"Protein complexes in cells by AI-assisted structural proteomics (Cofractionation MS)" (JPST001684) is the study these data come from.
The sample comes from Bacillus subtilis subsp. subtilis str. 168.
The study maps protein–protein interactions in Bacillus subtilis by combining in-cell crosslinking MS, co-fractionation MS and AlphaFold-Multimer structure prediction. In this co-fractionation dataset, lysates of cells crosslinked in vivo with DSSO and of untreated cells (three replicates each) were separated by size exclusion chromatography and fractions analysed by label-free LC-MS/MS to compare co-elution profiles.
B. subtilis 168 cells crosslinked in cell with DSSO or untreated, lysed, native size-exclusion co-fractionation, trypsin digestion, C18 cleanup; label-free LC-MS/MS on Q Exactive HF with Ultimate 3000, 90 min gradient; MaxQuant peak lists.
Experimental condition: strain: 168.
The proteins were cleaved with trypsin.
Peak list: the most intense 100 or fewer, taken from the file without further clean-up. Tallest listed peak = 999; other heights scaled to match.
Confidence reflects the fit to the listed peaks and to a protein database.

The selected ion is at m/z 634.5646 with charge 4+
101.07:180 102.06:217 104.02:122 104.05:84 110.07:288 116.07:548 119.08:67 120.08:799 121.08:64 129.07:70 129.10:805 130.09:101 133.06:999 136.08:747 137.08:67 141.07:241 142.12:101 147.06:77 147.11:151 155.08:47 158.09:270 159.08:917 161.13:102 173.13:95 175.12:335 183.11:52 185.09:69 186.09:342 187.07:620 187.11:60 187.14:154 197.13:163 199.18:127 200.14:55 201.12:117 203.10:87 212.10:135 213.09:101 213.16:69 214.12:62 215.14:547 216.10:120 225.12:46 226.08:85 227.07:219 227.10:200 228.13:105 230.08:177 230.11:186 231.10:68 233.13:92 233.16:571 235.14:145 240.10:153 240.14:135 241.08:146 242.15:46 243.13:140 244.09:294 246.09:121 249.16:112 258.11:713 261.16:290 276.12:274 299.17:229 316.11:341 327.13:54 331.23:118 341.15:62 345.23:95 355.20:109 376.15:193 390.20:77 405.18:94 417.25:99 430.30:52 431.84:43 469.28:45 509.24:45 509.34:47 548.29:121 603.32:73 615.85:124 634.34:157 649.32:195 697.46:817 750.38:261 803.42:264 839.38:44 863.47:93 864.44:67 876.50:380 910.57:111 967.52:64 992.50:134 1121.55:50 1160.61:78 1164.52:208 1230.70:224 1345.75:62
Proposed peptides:
1) DAEIIYGHNATTKEELTTMIER, probable
PTMs: none
Elemental formula: C108H175N29O39S
Explained intensity: 23%
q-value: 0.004
Protein: Mannose-6-phosphate isomerase ManA (manA, O31646)
Protein's organism: Bacillus subtilis
Precursor neutral mass: 2534.229 Da
Fragment assignments:
immonium E: 102.06
immonium M: 104.05
immonium H: 110.07
immonium Y: 136.08
immonium Y M+1: 137.08
y1-NH3: 158.09
a2: 159.08
y1: 175.12
b2: 187.07
b3: 316.11
y3: 417.25
y4: 548.29
y6: 750.38
y7: 863.47
y8: 992.50
y9: 1121.55